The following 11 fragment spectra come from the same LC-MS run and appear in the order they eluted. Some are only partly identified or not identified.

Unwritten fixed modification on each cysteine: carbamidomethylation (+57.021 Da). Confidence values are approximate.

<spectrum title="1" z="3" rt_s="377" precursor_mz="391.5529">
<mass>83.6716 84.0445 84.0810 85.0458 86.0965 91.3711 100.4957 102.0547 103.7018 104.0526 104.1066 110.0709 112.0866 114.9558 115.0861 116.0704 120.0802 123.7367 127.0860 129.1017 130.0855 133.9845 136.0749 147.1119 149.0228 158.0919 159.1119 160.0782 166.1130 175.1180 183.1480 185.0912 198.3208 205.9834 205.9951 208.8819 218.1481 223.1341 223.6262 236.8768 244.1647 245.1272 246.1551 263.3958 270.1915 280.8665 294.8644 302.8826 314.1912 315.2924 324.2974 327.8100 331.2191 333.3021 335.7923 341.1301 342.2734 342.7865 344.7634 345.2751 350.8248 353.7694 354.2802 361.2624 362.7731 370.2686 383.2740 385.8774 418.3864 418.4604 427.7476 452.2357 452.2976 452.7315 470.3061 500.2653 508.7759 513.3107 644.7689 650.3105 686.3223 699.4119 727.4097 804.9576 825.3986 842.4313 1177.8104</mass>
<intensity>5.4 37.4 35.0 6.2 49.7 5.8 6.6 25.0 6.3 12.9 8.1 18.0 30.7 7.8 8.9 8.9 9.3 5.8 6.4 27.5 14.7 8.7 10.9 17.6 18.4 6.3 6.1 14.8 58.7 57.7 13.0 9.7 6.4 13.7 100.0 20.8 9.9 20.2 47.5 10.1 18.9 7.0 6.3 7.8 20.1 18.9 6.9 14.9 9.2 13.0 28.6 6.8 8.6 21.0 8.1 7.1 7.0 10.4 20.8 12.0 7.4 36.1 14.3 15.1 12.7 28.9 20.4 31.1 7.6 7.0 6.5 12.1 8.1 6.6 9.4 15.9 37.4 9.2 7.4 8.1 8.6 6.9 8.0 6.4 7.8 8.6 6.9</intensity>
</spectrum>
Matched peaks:
mz,ion
175.1180,y1
331.2191,y2
166.1130,y2^2
223.6262,y3^2
452.2357,y7^2
508.7759,y8^2
270.1915,b2
383.2740,b3
470.3061,b4
727.4097,b6
842.4313,b7
158.0919,y1-17
314.1912,y2-17
686.3223,y5-17
500.2653,y8-17^2
127.0860,b2-17^2
452.2976,b4-18
699.4119,a6
385.8774,parent-17^3
84.0445,Imm-E-18
86.0965,Imm-L/I
102.0547,Imm-E
112.0866,Imm-R-17
Assignment: RLLSQEN[Deamidated]RR, probability 0.98

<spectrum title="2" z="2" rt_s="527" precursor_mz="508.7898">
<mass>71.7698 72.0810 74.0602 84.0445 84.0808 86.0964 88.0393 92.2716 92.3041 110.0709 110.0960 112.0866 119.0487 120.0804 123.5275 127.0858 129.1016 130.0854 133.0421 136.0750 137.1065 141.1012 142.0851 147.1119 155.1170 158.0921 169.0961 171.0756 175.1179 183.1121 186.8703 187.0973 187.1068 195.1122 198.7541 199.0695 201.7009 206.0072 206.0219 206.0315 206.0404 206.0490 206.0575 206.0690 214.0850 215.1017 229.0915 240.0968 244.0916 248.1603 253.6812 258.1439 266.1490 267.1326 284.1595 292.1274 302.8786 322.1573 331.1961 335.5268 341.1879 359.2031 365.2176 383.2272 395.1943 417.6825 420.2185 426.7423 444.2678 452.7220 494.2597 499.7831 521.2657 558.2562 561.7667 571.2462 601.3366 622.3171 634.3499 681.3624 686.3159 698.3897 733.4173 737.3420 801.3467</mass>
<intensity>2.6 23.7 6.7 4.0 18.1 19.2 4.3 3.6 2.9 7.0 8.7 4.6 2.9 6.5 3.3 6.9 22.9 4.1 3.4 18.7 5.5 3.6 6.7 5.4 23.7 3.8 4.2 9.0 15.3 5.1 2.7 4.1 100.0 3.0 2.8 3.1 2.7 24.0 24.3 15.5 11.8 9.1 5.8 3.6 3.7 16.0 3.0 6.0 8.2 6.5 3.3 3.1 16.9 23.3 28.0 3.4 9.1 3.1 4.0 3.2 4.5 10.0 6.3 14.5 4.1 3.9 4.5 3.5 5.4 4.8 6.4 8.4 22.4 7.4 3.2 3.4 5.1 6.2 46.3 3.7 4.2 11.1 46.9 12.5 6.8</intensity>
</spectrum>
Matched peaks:
mz,ion
147.1119,y1
521.2657,y4
634.3499,y5
733.4173,y6
155.1170,b1
284.1595,b2
383.2272,b3
129.1016,y1-18
130.0854,y1-17
266.1490,b2-18
267.1326,b2-17
365.2176,b3-18
499.7831,parent-18^2
72.0810,Imm-V
84.0445,Imm-E-18
84.0808,Imm-K-17
86.0964,Imm-L/I
Assignment: [Delta:H(2)C(2)]-KEVLNM[Oxidation]LK, probability 0.70

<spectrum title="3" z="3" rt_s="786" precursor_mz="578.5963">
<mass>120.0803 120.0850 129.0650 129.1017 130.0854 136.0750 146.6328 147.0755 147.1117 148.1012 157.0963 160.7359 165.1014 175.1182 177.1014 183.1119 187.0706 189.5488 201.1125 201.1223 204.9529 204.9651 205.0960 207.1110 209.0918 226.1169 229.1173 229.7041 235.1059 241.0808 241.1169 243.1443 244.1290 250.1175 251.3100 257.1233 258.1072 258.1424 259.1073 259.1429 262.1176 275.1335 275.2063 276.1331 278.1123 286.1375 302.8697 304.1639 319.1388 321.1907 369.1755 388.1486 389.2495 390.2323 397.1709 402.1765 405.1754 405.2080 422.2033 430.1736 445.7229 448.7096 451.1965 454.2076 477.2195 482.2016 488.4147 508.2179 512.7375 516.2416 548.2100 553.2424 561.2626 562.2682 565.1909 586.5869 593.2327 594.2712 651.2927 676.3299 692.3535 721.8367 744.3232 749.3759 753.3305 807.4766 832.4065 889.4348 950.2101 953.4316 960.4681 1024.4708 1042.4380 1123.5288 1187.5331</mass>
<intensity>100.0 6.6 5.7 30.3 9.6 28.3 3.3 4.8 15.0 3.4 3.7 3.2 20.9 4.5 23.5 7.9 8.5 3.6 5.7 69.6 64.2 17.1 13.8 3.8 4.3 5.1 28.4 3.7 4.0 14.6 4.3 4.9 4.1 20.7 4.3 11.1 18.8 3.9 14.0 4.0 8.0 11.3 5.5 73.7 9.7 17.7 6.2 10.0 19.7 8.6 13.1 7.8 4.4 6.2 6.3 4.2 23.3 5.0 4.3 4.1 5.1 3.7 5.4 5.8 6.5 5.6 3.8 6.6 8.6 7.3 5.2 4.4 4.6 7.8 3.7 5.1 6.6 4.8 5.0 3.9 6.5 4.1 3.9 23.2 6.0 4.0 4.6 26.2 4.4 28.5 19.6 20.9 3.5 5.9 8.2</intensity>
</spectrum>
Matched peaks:
mz,ion
147.1117,y1
275.2063,y2
390.2323,y3
692.3535,y6
749.3759,y7
448.7096,y8^2
953.4316,y9
477.2195,y9^2
1024.4708,y10
512.7375,y10^2
1187.5331,y11
594.2712,y11^2
651.2927,y12^2
753.3305,y14^2
229.1173,b2
286.1375,b3
129.1017,y1-18
130.0854,y1-17
832.4065,y8-64
889.4348,y9-64
960.4681,y10-64
1123.5288,y11-64
562.2682,y11-64^2
744.3232,y14-18^2
201.1223,a2
258.1424,a3
319.1388,GFN internal
482.2016,GFNY internal
120.0803,Imm-F
136.0750,Imm-Y
Assignment: VEGFNYAGM[Oxidation]GNSTN[Deamidated]KK, probability 0.50; VEGFNYAGM[Oxidation]GN[Deamidated]STNKK, probability 0.45

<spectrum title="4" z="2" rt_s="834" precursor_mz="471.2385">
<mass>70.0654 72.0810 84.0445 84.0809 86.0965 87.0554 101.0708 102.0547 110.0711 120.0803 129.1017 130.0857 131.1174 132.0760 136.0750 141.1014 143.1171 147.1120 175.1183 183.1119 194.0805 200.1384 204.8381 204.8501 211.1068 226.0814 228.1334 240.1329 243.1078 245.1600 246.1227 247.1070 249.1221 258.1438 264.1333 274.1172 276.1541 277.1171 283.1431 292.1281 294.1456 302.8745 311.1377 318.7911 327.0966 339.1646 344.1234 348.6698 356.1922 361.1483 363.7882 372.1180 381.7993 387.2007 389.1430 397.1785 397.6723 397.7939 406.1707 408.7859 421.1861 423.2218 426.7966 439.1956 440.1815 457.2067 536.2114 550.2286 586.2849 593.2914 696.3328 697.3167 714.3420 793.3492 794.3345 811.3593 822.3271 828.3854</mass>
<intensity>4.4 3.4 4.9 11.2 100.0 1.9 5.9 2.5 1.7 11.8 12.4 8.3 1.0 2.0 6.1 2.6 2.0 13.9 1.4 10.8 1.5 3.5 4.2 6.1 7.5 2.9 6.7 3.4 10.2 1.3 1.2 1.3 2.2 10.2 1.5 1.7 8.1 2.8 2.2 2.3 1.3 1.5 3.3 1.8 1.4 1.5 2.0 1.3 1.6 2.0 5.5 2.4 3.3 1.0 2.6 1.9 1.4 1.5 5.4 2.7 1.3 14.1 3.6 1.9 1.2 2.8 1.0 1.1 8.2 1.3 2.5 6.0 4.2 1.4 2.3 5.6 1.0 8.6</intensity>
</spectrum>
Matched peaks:
mz,ion
147.1120,y1
276.1541,y2
423.2218,y3
586.2849,y4
714.3420,y5
828.3854,y6
228.1334,b2
356.1922,b3
129.1017,y1-18
130.0857,y1-17
258.1438,y2-18
697.3167,y5-17
811.3593,y6-17
211.1068,b2-17
339.1646,b3-17
200.1384,a2
243.1078,NQ internal
249.1221,FQ[Deamidated]-28 internal
264.1333,QY-28 internal
277.1171,FQ[Deamidated] internal
283.1431,YF-28 internal
292.1281,QY internal
311.1377,YF internal
406.1707,NQY internal
439.1956,QYF internal
440.1815,YFQ[Deamidated] internal
84.0445,Imm-Q-17
84.0809,Imm-K-17
86.0965,Imm-L/I
87.0554,Imm-N
101.0708,Imm-Q
120.0803,Imm-F
136.0750,Imm-Y
Assignment: LNQYFQ[Deamidated]K, probability 0.99

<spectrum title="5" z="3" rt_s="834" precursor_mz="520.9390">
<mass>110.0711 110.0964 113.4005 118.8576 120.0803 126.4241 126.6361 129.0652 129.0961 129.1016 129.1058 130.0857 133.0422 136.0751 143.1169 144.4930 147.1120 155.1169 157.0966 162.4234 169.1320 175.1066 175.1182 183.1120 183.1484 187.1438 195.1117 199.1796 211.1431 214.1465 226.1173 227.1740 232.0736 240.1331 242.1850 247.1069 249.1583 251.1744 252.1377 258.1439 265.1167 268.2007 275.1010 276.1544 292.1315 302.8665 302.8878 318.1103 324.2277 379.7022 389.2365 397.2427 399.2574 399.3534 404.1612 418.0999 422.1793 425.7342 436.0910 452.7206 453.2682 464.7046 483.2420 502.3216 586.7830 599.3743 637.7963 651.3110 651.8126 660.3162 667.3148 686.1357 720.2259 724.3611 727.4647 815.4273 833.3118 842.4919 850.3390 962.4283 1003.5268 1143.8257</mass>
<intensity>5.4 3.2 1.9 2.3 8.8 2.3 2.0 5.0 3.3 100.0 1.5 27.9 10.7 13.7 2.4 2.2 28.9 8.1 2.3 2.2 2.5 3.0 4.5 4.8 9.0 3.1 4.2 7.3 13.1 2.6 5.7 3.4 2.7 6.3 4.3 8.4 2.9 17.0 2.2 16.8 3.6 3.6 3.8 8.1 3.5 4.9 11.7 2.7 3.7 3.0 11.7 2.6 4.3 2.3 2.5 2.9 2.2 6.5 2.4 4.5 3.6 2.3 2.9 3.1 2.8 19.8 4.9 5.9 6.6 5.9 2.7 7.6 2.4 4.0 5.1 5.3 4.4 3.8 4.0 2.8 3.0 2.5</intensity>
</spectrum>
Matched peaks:
mz,ion
147.1120,y1
276.1544,y2
389.2365,y3
502.3216,y4
599.3743,y5
727.4647,y6
660.3162,y10^2
724.3611,y11^2
483.2420,y11^3
242.1850,b2
962.4283,b7
586.7830,b9^2
129.1016,y1-18
130.0857,y1-17
258.1439,y2-18
651.3110,y10-18^2
651.8126,y10-17^2
324.2277,PLL internal
453.2682,PLLE internal
133.0422,Imm-C(cam)
Assignment: LKE[Methyl]CCEKPLLEK, probability 0.45; LKECCE[Methyl]KPLLEK, probability 0.45

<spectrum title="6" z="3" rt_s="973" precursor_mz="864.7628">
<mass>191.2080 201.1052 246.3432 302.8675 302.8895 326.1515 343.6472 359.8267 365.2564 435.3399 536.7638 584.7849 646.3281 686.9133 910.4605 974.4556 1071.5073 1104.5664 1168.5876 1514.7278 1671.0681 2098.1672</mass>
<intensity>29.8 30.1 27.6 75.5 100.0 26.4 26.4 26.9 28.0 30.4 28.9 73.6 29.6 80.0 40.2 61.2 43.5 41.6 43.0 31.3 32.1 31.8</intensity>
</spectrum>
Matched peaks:
mz,ion
974.4556,y8
1071.5073,y9
584.7849,y10^2
326.1515,b3
910.4605,y8-64
1104.5664,y10-64
201.1052,a2
Assignment: MPPAPSHPVGPVPSAPPPPEQM[Oxidation]QTK selected as M+2, probability 0.50

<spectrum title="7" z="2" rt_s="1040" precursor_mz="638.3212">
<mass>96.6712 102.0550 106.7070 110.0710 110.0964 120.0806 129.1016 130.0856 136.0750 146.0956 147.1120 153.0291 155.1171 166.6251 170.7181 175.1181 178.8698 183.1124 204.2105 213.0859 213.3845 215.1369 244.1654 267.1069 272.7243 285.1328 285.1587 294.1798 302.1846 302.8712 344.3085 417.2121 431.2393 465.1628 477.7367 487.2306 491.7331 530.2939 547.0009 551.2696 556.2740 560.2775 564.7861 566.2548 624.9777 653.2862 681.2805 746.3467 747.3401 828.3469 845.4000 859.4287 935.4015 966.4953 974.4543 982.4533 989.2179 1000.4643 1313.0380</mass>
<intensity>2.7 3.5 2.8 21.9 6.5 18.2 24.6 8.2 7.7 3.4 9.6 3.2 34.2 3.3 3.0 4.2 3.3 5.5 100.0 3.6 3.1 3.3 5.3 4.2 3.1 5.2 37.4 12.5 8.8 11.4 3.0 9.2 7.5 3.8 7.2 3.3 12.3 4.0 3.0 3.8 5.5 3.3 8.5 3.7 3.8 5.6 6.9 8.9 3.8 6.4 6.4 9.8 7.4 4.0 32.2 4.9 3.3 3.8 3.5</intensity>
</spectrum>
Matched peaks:
mz,ion
147.1120,y1
294.1798,y2
431.2393,y3
560.2775,y4
746.3467,y6
859.4287,y7
974.4543,y8
302.1846,b2
417.2121,b3
530.2939,b4
845.4000,b7
982.4533,b8
491.7331,b8^2
129.1016,y1-18
130.0856,y1-17
285.1587,b2-17
146.0956,a1
267.1069,EH internal
285.1328,HF internal
102.0550,Imm-E
110.0710,Imm-H
120.0806,Imm-F
Assignment: [Delta:H(2)C(2)]-FKDLGEEHFK, probability 0.80

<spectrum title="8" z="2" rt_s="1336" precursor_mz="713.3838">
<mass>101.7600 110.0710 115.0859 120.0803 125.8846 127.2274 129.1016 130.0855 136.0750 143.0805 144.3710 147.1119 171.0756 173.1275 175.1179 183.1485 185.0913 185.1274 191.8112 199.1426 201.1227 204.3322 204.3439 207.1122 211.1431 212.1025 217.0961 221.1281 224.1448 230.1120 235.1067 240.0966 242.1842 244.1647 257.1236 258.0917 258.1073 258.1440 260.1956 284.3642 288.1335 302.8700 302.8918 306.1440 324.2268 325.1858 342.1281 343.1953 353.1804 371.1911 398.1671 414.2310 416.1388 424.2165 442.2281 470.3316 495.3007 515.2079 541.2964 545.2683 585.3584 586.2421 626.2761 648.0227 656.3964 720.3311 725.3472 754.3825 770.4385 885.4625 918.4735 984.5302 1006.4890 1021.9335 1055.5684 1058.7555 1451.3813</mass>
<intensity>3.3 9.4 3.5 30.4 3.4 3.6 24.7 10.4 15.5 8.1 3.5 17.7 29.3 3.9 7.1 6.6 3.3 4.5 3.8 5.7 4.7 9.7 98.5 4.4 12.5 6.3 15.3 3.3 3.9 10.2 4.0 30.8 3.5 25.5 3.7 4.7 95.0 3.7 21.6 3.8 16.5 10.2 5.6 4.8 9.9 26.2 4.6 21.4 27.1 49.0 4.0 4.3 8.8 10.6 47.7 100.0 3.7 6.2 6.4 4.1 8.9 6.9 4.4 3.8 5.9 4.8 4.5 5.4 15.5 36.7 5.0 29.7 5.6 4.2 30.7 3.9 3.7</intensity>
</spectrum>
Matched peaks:
mz,ion
147.1119,y1
260.1956,y2
470.3316,y4
585.3584,y5
656.3964,y6
770.4385,y7
885.4625,y8
984.5302,y9
1055.5684,y10
171.0756,b2
258.1073,b3
371.1911,b4
442.2281,b5
541.2964,b6
129.1016,y1-18
130.0855,y1-17
242.1842,y2-18
240.0966,b3-18
353.1804,b4-18
424.2165,b5-18
143.0805,a2
230.1120,a3
343.1953,a4
414.2310,a5
173.1275,SL-28 internal
183.1485,PI-28 internal
185.1274,LA internal
201.1227,SL internal
211.1431,PI internal
258.1440,GSL internal
324.2268,PIL internal
398.1671,NADP internal
416.1388,DNAD internal
Assignment: [Delta:H(2)C(2)]-SGSLAVDNADPILK, probability 0.85

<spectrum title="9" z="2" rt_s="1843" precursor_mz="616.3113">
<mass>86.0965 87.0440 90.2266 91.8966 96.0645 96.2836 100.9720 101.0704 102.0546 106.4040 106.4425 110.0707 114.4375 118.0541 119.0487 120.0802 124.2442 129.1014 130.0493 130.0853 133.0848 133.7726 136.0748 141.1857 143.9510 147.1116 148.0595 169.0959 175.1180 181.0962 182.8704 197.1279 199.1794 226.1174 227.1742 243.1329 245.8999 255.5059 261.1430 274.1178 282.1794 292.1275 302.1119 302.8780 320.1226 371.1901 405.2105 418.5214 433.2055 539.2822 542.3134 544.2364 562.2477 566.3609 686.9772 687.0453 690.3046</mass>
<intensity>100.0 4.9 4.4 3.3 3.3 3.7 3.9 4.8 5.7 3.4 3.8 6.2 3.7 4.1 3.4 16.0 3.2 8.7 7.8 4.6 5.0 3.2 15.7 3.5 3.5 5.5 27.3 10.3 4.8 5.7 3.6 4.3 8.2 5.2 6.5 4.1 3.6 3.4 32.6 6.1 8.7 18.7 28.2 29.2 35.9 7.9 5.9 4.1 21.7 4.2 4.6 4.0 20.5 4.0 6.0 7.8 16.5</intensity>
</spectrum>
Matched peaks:
mz,ion
148.0595,y1
261.1430,y2
542.3134,y5
320.1226,b2
433.2055,b3
562.2477,b4
690.3046,b5
130.0493,y1-18
243.1329,y2-18
302.1119,b2-18
544.2364,b4-18
292.1275,a2
405.2105,a3
169.0959,PA internal
199.1794,IL-28 internal
226.1174,QP internal
227.1742,IL internal
282.1794,PAI internal
371.1901,LEQ internal
86.0965,Imm-L/I
101.0704,Imm-Q
102.0546,Imm-E
136.0748,Imm-Y
Assignment: [Acetyl]-NYLEQPAILE, probability 0.90

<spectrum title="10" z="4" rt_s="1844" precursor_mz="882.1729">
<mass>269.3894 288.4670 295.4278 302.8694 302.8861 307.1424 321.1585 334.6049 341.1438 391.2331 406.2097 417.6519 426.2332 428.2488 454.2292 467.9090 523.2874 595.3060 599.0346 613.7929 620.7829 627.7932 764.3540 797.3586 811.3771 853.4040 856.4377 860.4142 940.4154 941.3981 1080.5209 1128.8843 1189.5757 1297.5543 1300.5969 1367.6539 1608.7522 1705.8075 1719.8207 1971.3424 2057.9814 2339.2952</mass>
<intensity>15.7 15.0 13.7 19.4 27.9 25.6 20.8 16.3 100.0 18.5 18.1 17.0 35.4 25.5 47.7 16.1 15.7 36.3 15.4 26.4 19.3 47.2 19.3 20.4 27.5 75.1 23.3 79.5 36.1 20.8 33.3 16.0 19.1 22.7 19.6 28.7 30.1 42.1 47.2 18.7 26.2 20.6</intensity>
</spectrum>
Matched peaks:
mz,ion
307.1424,y2
406.2097,y3
764.3540,y6
1297.5543,y11
1608.7522,y14
1705.8075,y15
853.4040,y15^2
1719.8207,y30^2
860.4142,y30^4
797.3586,b7
940.4154,b8
627.7932,b11^2
1367.6539,b12
341.1438,PEN internal
428.2488,KDAI internal
454.2292,IPEN internal
595.3060,PPLTAD internal
Assignment: SHCIAEVE[Methyl]KDAIPENLPPLTADFAEDKDVCK, probability 0.20; SHCIAE[Methyl]VEKDAIPENLPPLTADFAEDKDVCK, probability 0.15

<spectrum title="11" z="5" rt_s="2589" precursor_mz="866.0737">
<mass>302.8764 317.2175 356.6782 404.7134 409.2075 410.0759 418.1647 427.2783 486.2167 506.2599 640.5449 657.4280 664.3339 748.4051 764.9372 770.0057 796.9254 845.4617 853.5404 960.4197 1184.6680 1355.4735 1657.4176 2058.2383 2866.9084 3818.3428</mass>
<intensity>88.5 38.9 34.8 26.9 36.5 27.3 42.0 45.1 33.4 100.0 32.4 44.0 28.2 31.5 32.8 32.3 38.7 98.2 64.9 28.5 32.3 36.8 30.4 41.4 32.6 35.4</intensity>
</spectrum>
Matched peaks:
mz,ion
317.2175,y3
657.4280,y6
853.5404,y8
427.2783,y8^2
1184.6680,y11
748.4051,y14^2
845.4617,y16^2
409.2075,PPVD internal
486.2167,QELD internal
506.2599,PPPVD internal
Assignment: VFLSPDLELQLQNVVQELDLEIVPPPVDPSM[Oxidation]PVILNIGK selected as M+2, probability 0.50

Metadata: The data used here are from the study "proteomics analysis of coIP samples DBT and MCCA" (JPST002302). The sample was prepared from Mus musculus. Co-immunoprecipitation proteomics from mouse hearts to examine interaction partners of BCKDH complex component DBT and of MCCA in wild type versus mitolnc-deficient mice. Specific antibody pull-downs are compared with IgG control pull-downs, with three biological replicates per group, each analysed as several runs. Recorded for this sample: genotype: wild type; treatment: anti-DBT antibody pull-down. Peptides were produced with trypsin as the protease. For these measurements the instrument was Q Exactive and fragmentation was done by HCD.